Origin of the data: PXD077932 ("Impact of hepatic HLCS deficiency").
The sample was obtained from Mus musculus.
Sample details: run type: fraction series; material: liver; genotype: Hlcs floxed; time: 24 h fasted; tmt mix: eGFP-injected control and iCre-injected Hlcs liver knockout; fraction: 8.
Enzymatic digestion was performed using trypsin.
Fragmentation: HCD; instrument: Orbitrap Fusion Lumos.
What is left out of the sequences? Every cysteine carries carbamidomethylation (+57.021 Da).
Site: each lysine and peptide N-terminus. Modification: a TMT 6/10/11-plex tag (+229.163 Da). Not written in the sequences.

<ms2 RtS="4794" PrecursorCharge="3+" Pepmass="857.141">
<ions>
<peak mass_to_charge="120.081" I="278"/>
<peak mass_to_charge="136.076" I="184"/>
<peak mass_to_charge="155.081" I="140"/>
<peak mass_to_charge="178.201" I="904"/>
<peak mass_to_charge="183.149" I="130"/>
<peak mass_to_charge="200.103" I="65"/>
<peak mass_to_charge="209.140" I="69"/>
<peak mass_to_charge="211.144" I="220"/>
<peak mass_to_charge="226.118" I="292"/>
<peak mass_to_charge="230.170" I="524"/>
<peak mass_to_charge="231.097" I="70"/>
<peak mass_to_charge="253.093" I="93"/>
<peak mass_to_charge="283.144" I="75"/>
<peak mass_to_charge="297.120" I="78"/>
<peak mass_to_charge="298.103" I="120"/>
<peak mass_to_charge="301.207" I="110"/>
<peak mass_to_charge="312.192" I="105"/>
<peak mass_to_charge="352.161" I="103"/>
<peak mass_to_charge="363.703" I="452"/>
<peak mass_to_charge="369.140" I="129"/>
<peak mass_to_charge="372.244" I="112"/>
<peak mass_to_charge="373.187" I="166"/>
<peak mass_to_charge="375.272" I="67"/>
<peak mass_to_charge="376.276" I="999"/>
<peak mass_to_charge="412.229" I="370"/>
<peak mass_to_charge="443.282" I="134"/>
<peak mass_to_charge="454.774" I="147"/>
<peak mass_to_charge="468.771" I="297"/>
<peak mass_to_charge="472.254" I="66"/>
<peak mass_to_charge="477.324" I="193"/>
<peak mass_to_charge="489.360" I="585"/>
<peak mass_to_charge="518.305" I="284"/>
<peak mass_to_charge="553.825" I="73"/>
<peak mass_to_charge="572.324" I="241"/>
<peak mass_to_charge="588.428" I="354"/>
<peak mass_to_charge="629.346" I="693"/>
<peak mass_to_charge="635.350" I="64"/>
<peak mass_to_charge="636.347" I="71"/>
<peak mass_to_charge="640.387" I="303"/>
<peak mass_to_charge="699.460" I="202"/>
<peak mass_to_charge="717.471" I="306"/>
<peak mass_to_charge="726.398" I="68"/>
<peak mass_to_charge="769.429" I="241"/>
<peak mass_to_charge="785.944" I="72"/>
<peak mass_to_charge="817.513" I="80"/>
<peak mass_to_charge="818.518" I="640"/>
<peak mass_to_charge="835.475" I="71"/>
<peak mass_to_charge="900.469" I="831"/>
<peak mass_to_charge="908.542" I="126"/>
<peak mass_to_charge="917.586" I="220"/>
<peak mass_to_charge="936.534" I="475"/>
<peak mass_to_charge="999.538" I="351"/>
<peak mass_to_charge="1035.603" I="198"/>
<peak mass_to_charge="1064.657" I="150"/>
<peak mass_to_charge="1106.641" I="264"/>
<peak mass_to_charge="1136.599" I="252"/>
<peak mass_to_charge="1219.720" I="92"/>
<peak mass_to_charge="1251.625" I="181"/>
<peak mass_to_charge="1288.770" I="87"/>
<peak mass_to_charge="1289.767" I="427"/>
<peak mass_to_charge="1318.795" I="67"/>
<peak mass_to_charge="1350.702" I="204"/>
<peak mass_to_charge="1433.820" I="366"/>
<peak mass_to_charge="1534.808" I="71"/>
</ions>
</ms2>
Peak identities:
y1 +K 376.276
y2 +T 477.324
y3 +Y 640.387
y4 +E 769.429
y5 +M 900.469
y6 +V 999.538
y7 +H 1136.599
y8 +D 1251.625
y9 +V 1350.702
y11 +AL 1534.808
b1 +A 301.207
b2 +A 372.244
b3 +A 443.282
b4 +E 572.324
b5 +G 629.346
b6 +P 726.398
b8 +PI 936.534
b9 +V 1035.603
b10 +A 1106.641
b11 +L 1219.720
b12 +V 1318.795
b13 +D 1433.820
b14^2+ +H 785.944
b15^2+ +V 835.475
a8 908.542
GP internal 155.081
PI-CO internal 183.149
PI internal 211.144
DH internal 253.093
VDH internal 352.161
immonium Y 136.076
intact tag 230.170
Top hit: AAAEGPPIVALVDHVMEYTK
Certainty: 99%
PTMs: only the fixed ones | Molecular formula: C111[13C]8H191N25[15N]2O33S | Source protein: Carnitine O-acetyltransferase (Crat, P47934) | Residues: 344-363 | Neutral mass: 2568.401 Da